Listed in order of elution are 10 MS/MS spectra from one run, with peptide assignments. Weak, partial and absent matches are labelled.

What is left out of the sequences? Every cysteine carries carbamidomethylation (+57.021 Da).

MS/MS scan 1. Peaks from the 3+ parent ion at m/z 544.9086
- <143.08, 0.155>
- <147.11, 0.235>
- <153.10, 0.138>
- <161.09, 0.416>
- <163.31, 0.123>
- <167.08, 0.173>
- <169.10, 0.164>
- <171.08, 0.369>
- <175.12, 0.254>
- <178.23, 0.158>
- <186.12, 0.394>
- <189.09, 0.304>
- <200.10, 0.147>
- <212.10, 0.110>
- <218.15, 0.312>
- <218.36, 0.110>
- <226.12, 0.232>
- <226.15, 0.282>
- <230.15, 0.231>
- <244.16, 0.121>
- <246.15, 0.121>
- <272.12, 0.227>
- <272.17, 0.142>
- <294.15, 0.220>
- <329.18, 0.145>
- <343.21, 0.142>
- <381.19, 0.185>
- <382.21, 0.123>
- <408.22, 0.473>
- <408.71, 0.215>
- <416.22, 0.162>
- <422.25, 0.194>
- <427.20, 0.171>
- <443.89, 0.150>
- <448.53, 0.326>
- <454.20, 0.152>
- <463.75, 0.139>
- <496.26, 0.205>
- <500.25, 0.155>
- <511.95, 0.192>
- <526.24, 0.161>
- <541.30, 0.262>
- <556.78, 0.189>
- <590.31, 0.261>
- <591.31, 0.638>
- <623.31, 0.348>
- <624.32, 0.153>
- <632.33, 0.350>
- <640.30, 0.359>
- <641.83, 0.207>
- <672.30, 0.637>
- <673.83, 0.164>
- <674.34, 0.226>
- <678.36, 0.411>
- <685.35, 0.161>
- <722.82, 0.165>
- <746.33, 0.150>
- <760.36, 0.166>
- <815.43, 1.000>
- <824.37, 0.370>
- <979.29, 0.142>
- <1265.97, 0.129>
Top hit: TSTPVRS[Phospho]PGGSTMM[Oxidation]K
Match probability: 0.80
Next best: none close
What each peak is:
| m/z | ion |
|---|---|
| 147.11 | y1 +K |
| 294.15 | y2 +M[Oxidation] |
| 526.24 | y4 +TM |
| 824.37 | y8 |
| 672.30 | y12++ |
| 448.53 | y12+++ |
| 722.82 | y13++ +T |
| 189.09 | b2 +TS |
| 230.15 | y2-CH4SO |
| 760.36 | y8-CH4SO |
| 623.31 | y12-H3PO4++ |
| 640.30 | y12-CH4SO++ |
| 673.83 | y13-H3PO4++ |
| 171.08 | b2-H2O |
| 272.12 | b3-H2O |
| 161.09 | a2 |
| 212.10 | PGG internal |

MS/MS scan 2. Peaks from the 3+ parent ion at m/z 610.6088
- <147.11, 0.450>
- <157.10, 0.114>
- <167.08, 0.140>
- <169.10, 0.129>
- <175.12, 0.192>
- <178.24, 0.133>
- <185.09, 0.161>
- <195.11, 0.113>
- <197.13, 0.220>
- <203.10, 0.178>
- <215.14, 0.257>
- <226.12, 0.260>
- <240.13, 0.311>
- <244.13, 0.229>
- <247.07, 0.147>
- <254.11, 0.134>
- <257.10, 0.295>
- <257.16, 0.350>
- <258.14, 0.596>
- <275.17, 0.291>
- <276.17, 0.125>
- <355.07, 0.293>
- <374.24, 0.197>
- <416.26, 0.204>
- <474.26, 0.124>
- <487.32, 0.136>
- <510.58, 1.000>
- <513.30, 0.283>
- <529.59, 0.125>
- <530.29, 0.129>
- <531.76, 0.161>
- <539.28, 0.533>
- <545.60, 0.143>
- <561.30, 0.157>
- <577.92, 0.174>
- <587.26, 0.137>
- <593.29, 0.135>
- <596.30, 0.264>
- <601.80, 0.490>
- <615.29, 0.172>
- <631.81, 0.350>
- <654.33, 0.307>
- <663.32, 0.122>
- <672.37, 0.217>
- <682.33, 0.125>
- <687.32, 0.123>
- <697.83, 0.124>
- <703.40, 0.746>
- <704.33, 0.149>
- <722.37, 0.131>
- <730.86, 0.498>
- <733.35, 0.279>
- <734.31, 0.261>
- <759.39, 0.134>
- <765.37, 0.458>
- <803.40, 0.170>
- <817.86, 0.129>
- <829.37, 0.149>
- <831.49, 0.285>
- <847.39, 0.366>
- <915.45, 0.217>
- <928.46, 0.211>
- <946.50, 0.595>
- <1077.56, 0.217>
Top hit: TTS[Phospho]PTAESVRPTESMR
Match probability: 0.90
Next best: none close
Molecular formula: C70H121N22O31PS
Theoretical neutral mass: 1828.8026 Da
Matched intensity: 15%
Bonds covered: 7 of 15
Protein match: Hormone-sensitive lipase (Lipe, P54310)
What each peak is:
| m/z | ion |
|---|---|
| 175.12 | y1 +R |
| 531.76 | y9++ |
| 596.30 | y10++ +E |
| 631.81 | y11++ +A |
| 682.33 | y12++ +T |
| 730.86 | y13++ +P |
| 203.10 | b2 +TT |
| 765.37 | y14-H3PO4++ |
| 185.09 | b2-H2O |

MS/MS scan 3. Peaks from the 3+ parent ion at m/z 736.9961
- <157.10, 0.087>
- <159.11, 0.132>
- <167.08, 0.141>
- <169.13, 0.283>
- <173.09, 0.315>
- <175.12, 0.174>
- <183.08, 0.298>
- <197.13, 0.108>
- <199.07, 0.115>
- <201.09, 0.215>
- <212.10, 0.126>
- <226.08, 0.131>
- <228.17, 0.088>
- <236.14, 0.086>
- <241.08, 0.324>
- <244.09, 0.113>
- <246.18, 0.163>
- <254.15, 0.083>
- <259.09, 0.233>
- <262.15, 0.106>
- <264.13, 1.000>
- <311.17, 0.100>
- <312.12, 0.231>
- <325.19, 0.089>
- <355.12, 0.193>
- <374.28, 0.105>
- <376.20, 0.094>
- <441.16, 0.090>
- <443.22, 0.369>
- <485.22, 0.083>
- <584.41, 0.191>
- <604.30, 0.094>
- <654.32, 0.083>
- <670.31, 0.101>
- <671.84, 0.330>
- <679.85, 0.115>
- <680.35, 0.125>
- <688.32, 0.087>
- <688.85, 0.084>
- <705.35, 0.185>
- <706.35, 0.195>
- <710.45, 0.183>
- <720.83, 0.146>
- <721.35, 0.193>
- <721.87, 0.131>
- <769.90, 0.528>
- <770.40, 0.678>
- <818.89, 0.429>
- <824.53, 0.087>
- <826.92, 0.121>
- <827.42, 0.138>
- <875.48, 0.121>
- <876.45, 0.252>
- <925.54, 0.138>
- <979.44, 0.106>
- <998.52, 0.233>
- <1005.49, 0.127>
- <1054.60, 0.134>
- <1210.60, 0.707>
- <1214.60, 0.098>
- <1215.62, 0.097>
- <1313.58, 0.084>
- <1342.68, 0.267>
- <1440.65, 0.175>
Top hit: EAEENPVGACESQGS[Phospho]PLKVK
Match probability: 0.85
Next best: none close
Molecular formula: C88H146N25O37PS
Theoretical neutral mass: 2207.9770 Da
Matched intensity: 42%
Bonds covered: 6 of 19
Protein match: SH3 and PX domain-containing protein 2A (Sh3pxd2a, O89032)
What each peak is:
| m/z | ion |
|---|---|
| 246.18 | y2 +VK |
| 374.28 | y3 +K |
| 584.41 | y5 +PL |
| 1440.65 | y13 |
| 720.83 | y13++ |
| 818.89 | y15++ +PV |
| 201.09 | b2 +EA |
| 228.17 | y2-H2O |
| 710.45 | y7-H3PO4 |
| 925.54 | y9-H3PO4 |
| 1054.60 | y10-H3PO4 |
| 1342.68 | y13-H3PO4 |
| 671.84 | y13-H3PO4++ |
| 769.90 | y15-H3PO4++ |
| 826.92 | y16-H3PO4++ |
| 183.08 | b2-H2O |
| 312.12 | b3-H2O |
| 441.16 | b4-H2O |
| 173.09 | a2 |
| 254.15 | PVG internal |
| 311.17 | NPV internal |
| 485.22 | PVGAC internal |
| 770.40 | y15-H3PO4++ iso1 |
| 827.42 | y16-H3PO4++ iso1 |

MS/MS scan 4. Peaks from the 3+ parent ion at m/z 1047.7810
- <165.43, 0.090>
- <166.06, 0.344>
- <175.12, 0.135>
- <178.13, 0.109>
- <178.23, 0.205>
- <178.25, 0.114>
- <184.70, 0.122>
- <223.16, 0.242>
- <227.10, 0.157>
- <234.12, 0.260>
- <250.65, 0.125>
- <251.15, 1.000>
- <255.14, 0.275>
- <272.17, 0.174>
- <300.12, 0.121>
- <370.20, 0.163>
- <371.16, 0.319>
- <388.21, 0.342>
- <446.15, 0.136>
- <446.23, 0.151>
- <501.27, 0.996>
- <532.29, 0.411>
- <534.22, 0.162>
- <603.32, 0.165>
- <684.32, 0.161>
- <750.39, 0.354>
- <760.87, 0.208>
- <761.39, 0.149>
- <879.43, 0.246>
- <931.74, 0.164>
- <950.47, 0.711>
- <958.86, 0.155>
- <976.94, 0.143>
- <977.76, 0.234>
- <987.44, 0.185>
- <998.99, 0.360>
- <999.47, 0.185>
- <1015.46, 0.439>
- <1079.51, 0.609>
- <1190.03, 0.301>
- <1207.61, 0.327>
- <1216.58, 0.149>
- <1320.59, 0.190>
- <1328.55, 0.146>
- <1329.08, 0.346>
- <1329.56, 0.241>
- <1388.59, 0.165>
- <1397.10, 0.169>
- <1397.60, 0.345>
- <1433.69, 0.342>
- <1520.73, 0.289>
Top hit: LHHYDERS[Phospho]DGESDSPEKEAEFAPYPR
Match probability: 0.60
Next best: LHHYDERSDGES[Phospho]DSPEKEAEFAPYPR (prob. 0.30); LHHYDERSDGESDS[Phospho]PEKEAEFAPYPR (prob. 0.05)
Same sequence; the site is what is uncertain.
Protein match: Amyloid-beta A4 precursor protein-binding family A member 1 (Apba1, B2RUJ5)
What each peak is (best match):
| m/z | ion |
|---|---|
| 175.12 | y1 +R |
| 272.17 | y2 +P |
| 532.29 | y4 +PY |
| 603.32 | y5 +A |
| 750.39 | y6 +F |
| 879.43 | y7 +E |
| 950.47 | y8 +A |
| 1079.51 | y9 +E |
| 1207.61 | y10 +K |
| 1433.69 | y12 +PE |
| 1520.73 | y13 +S |
| 760.87 | y13++ |
| 251.15 | b2 +LH |
| 388.21 | b3 +H |
| 255.14 | y2-NH3 |
| 1397.10 | y24-H3PO4++ |
| 370.20 | b3-H2O |
| 958.86 | b16-H2O++ |
| 223.16 | a2 |
| 227.10 | PE internal |
| 300.12 | DSP internal |
| 684.32 | PEKEAE internal |
| 1397.60 | y24-H3PO4++ iso1 |

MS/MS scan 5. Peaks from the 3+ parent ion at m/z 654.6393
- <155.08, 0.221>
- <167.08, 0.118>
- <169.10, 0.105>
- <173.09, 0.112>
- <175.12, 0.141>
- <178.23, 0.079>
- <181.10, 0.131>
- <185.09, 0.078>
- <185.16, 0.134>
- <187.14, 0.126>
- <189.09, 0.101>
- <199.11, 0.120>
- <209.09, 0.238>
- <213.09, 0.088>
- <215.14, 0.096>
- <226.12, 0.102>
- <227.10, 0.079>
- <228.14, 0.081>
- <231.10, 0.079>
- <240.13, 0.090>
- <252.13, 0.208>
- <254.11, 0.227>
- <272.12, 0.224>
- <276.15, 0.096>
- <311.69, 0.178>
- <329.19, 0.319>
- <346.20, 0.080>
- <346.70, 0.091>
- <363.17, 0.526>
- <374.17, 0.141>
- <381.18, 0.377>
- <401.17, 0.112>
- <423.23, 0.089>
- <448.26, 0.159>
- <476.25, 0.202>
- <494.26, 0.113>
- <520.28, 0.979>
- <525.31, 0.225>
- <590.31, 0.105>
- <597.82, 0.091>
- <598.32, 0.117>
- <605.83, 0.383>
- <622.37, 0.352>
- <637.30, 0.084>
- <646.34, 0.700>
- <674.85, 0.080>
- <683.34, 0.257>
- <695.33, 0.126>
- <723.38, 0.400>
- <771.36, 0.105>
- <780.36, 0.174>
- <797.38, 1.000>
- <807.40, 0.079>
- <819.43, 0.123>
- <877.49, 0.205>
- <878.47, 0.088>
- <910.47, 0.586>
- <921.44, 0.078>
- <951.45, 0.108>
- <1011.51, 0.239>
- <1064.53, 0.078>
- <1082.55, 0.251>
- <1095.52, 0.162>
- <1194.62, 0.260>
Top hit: STTEPGPPGYSVS[Phospho]PPVPGR
Match probability: 0.90
Next best: STTEPGPPGYS[Phospho]VSPPVPGR (prob. 0.05)
Same sequence; the site is what is uncertain.
Molecular formula: C83H129N22O31P
Theoretical neutral mass: 1960.8932 Da
Matched intensity: 35%
Bonds covered: 6 of 18
Protein match: Hepatic and glial cell adhesion molecule (Hepacam, Q640R3)
What each peak is (best match):
| m/z | ion |
|---|---|
| 175.12 | y1 +R |
| 329.19 | y3 +PG |
| 525.31 | y5 +PV |
| 622.37 | y6 +P |
| 311.69 | y6++ |
| 695.33 | y13++ |
| 189.09 | b2 +ST |
| 346.20 | y7-H3PO4++ |
| 877.49 | y9-H3PO4 |
| 1194.62 | y12-H3PO4 |
| 597.82 | y12-H3PO4++ |
| 646.34 | y13-H3PO4++ |
| 674.85 | y14-H3PO4++ |
| 723.38 | y15-H3PO4++ |
| 272.12 | b3-H2O |
| 401.17 | b4-H2O |
| 252.13 | PGP internal |
| 381.18 | EPGP internal |
| 448.26 | PPVPG internal |
| 598.32 | y12-H3PO4++ iso1 |
Probable co-eluting peptide: EPATINYPFEK (2+, m/z 654.83): b2 227.10, y2 276.15, y3 423.23, y4 520.28, y5 683.34, y6 797.38, y7 910.47, y8 1011.51, y9 1082.55

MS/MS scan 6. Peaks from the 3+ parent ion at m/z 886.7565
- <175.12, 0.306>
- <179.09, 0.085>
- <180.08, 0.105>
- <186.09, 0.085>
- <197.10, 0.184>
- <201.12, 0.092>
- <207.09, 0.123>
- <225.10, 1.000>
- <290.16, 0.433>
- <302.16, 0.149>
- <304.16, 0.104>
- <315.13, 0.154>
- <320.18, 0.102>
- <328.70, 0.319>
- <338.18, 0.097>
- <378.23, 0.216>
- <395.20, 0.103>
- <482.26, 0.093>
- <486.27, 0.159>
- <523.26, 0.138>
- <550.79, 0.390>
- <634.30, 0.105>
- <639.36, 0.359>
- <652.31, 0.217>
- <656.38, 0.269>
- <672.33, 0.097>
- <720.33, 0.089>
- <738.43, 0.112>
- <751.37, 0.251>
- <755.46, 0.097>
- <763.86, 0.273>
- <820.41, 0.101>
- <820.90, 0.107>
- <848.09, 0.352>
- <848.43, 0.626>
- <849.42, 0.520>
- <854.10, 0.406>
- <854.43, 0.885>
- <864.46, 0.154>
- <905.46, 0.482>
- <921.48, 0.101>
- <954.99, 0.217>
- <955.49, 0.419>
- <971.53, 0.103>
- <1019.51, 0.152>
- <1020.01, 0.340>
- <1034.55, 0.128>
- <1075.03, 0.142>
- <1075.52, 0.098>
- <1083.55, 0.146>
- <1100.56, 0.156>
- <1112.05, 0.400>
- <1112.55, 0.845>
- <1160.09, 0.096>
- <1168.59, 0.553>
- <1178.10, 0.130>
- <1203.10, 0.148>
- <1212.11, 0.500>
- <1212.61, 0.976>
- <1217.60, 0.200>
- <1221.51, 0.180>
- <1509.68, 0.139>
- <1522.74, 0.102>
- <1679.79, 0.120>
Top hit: HSLGQEVIGIGGS[Phospho]QDESEVPVRER
Match probability: 0.99
Next best: none close
Molecular formula: C107H177N34O43P
Theoretical neutral mass: 2657.2446 Da
Matched intensity: 75%
Bonds covered: 16 of 23
Protein match: 182 kDa tankyrase-1-binding protein (Tnks1bp1, P58871)
What each peak is:
| m/z | ion |
|---|---|
| 175.12 | y1 +R |
| 304.16 | y2 +E |
| 656.38 | y5 +PVR |
| 328.70 | y5++ |
| 755.46 | y6 +V |
| 378.23 | y6++ |
| 971.53 | y8 +SE |
| 486.27 | y8++ |
| 1100.56 | y9 +E |
| 550.79 | y9++ |
| 672.33 | y11++ +QD |
| 225.10 | b2 +HS |
| 338.18 | b3 +L |
| 395.20 | b4 +G |
| 523.26 | b5 +Q |
| 652.31 | b6 +E |
| 751.37 | b7 +V |
| 864.46 | b8 +I |
| 921.48 | b9 +G |
| 1034.55 | b10 +I |
| 639.36 | y5-NH3 |
| 738.43 | y6-NH3 |
| 1083.55 | y9-NH3 |
| 763.86 | y14-H3PO4++ |
| 820.41 | y15-H3PO4++ |
| 905.46 | y17-H3PO4++ |
| 954.99 | y18-H3PO4++ |
| 1019.51 | y19-H3PO4++ |
| 1112.05 | y21-H3PO4++ |
| 1168.59 | y22-H3PO4++ |
| 1212.11 | y23-H3PO4++ |
| 207.09 | b2-H2O |
| 634.30 | b6-H2O |
| 197.10 | a2 |
| 854.10 | precursor-H3PO4+++ |
| 186.09 | GQ internal |
| 201.12 | SL internal |
| 315.13 | GQE internal |
| 854.43 | precursor-H3PO4+++ iso1 |
| 955.49 | y18-H3PO4++ iso1 |
| 1020.01 | y19-H3PO4++ iso1 |
| 1112.55 | y21-H3PO4++ iso1 |
| 1212.61 | y23-H3PO4++ iso1 |

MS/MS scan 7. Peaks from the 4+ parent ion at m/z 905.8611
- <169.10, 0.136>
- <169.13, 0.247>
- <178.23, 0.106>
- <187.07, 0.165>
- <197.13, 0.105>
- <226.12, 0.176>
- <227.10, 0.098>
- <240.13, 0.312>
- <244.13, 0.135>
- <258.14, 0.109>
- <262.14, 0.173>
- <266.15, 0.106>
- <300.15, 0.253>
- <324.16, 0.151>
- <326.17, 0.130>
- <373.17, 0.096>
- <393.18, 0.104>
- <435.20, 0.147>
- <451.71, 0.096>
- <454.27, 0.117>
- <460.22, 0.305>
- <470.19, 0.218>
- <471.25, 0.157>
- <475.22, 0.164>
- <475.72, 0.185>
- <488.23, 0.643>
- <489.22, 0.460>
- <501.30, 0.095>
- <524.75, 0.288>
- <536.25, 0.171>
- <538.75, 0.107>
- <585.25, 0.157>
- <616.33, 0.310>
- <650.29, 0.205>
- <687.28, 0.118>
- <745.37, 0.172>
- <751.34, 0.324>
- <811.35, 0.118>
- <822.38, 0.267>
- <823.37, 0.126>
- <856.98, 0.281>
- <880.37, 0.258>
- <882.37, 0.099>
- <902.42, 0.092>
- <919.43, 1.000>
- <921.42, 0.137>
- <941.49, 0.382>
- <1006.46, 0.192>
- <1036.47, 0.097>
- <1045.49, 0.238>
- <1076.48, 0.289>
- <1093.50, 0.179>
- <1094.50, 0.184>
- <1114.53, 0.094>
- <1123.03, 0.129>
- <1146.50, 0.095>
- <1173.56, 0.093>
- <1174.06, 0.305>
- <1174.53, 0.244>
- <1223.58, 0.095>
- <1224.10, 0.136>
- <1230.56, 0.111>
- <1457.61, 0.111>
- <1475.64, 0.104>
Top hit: EGILADCEKETCS[Phospho]PVS[Phospho]EGEEFSSPATNTCGAK
Match probability: 0.50
Next best: EGILADCEKET[Phospho]CS[Phospho]PVSEGEEFSSPATNTCGAK (prob. 0.35); EGILADCEKET[Phospho]CSPVS[Phospho]EGEEFSSPATNTCGAK (prob. 0.05)
Same sequence; the site is what is uncertain.
Protein match: Solute carrier family 7 member 14 (Slc7a14, Q8BXR1)
What each peak is (best match):
| m/z | ion |
|---|---|
| 435.20 | y4 |
| 536.25 | y5 +T |
| 650.29 | y6 +N |
| 751.34 | y7 +T |
| 822.38 | y8 +A |
| 919.43 | y9 +P |
| 460.22 | y9++ |
| 1006.46 | y10 +S |
| 1093.50 | y11 +S |
| 187.07 | b2 +EG |
| 300.15 | b3 +I |
| 258.14 | y3-NH3 |
| 902.42 | y9-NH3 |
| 451.71 | y9-NH3++ |
| 1076.48 | y11-NH3 |
| 488.23 | EKET internal |
| 1094.50 | y11 iso1 |

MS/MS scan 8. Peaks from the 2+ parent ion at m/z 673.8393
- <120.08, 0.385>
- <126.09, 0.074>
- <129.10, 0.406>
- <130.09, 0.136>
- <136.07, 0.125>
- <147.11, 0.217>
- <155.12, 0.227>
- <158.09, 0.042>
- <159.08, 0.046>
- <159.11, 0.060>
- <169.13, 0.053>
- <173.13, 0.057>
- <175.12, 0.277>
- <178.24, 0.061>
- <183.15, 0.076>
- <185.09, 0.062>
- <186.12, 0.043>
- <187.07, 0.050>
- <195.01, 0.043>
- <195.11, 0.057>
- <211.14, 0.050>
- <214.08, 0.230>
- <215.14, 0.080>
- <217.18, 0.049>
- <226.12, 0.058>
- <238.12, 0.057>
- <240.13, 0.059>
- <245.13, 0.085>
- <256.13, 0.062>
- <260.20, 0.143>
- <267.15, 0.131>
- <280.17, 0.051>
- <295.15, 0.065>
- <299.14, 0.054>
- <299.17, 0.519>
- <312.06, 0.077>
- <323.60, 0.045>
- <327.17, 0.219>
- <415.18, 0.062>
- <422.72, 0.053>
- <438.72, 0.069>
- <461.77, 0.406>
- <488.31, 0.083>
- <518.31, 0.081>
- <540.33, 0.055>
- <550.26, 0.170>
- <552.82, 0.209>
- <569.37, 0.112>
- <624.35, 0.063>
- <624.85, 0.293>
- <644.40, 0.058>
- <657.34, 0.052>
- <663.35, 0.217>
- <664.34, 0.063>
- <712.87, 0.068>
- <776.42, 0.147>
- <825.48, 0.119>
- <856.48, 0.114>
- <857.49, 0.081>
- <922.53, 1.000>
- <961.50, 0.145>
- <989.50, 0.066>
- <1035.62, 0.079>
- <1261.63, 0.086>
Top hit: SGS[Phospho]LPSLHDIIK
Match probability: 0.90
Next best: S[Phospho]GSLPSLHDIIK (prob. 0.05)
Same sequence; the site is what is uncertain.
Molecular formula: C56H96N15O21P
Theoretical neutral mass: 1345.6643 Da
Matched intensity: 50%
Bonds covered: 6 of 11
Protein match: SUN domain-containing ossification factor (Suco, Q8C341)
What each peak is (best match):
| m/z | ion |
|---|---|
| 147.11 | y1 +K |
| 260.20 | y2 +I |
| 488.31 | y4 +DI |
| 825.48 | y7 +SLH |
| 922.53 | y8 +P |
| 461.77 | y8++ |
| 1035.62 | y9 +L |
| 518.31 | y9++ |
| 312.06 | b3 +SGS[Phospho] |
| 129.10 | y1-H2O |
| 130.09 | y1-NH3 |
| 552.82 | y10-H3PO4++ |
| 214.08 | b3-H3PO4 |
| 327.17 | b4-H3PO4 |
| 438.72 | b9-H3PO4++ |
| 989.50 | b10-H3PO4 |
| 624.85 | precursor-H3PO4++ |
| 185.09 | PS internal |
| 550.26 | PSLHD internal |
| 663.35 | PSLHDI internal |

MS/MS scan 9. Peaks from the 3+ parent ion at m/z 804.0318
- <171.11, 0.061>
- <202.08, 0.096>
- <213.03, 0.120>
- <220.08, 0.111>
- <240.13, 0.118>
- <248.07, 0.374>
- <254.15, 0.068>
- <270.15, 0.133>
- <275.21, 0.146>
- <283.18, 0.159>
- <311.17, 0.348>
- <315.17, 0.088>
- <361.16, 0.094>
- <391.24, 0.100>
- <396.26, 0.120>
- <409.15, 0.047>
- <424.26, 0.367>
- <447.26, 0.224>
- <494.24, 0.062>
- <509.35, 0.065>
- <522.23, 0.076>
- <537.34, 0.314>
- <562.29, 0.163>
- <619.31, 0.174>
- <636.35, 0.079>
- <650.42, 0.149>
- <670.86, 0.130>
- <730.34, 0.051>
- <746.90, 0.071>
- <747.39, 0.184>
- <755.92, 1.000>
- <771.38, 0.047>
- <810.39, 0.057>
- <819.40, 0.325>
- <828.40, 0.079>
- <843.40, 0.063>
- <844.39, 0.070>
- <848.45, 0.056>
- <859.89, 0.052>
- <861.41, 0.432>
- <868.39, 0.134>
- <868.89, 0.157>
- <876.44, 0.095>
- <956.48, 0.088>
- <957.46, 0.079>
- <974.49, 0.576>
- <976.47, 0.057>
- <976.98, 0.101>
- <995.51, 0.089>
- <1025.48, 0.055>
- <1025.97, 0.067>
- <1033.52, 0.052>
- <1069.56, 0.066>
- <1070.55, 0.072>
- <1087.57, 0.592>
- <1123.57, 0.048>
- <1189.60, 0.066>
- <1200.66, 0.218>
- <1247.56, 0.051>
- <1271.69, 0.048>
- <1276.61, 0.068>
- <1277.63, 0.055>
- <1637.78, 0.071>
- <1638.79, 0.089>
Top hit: SCLSNLPTYSGHFTMRS[Phospho]PFK
Match probability: 0.85
Next best: none close
Molecular formula: C103H157N28O33PS2
Theoretical neutral mass: 2409.0647 Da
Matched intensity: 18%
Bonds covered: 4 of 19
Protein match: Glutamate receptor ionotropic, NMDA 2A (Grin2a, P35436)
What each peak is:
| m/z | ion |
|---|---|
| 391.24 | y3 +PFK |
| 868.39 | y14++ |
| 248.07 | b2 +SC |
| 361.16 | b3 +L |
| 747.39 | y6-H3PO4 |
| 848.45 | y7-H3PO4 |
| 995.51 | y8-H3PO4 |
| 1189.60 | y10-H3PO4 |
| 819.40 | y14-H3PO4++ |
| 220.08 | a2 |
| 868.89 | y14++ iso1 |

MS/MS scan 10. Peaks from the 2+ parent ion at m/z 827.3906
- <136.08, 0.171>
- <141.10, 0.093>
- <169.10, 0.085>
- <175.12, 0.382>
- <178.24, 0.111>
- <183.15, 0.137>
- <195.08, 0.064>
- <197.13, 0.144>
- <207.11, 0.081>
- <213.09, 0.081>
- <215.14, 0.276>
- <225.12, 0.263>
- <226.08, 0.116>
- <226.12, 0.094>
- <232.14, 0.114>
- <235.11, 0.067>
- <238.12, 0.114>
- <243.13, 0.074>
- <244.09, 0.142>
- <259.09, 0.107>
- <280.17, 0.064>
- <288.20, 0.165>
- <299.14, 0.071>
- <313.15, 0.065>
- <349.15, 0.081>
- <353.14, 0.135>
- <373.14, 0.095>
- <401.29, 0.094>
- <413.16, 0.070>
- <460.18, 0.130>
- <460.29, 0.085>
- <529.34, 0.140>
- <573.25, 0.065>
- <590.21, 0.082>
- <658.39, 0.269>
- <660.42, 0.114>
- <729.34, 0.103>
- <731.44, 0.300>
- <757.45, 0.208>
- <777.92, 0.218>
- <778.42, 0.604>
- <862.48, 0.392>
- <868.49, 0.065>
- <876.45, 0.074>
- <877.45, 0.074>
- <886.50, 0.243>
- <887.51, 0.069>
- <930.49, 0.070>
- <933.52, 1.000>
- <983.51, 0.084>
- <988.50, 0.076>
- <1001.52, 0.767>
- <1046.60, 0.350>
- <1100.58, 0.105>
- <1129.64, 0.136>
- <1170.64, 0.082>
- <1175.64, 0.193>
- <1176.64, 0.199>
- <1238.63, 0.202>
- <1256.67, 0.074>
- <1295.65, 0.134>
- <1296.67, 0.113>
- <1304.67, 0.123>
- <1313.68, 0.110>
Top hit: ELGS[Phospho]SVDEVEQLIR
Match probability: 0.55
Next best: ELGSS[Phospho]VDEVEQLIR (prob. 0.45)
Same sequence; the site is what is uncertain.
Protein match: Spectrin beta chain (Sptbn4, Q8VIE5)
What each peak is (best match):
| m/z | ion |
|---|---|
| 175.12 | y1 +R |
| 288.20 | y2 +I |
| 401.29 | y3 +L |
| 529.34 | y4 +Q |
| 658.39 | y5 +E |
| 757.45 | y6 +V |
| 886.50 | y7 +E |
| 1001.52 | y8 +D |
| 243.13 | b2 +EL |
| 868.49 | y7-H2O |
| 983.51 | y8-H2O |
| 225.12 | b2-H2O |
| 215.14 | a2 |
Probable co-eluting peptide: FSNEEIAMATVTALR (2+, m/z 826.92): b2 235.11, b3 349.15, y4 460.29, y7 731.44, y8 862.48, y9 933.52, y10 1046.60, y11 1175.64

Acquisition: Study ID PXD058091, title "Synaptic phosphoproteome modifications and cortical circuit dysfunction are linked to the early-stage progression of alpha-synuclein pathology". The specimen is from Mus musculus. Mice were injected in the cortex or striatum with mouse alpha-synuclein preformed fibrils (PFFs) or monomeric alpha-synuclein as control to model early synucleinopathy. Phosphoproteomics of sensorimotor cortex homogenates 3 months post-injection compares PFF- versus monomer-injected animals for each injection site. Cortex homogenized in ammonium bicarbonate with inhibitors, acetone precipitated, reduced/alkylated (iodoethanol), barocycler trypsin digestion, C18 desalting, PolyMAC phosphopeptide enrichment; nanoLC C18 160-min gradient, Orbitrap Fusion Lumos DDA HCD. The sample: strain: C57; material: sensorimotor cortex homogenate; treatment: alpha-synuclein preformed fibrils; time: 3 months post-injection; extract: phosphopeptide enrichment (PolyMAC). Protease for the digest: trypsin. The measurements used Orbitrap Fusion Lumos as the mass spectrometer and HCD for fragmentation.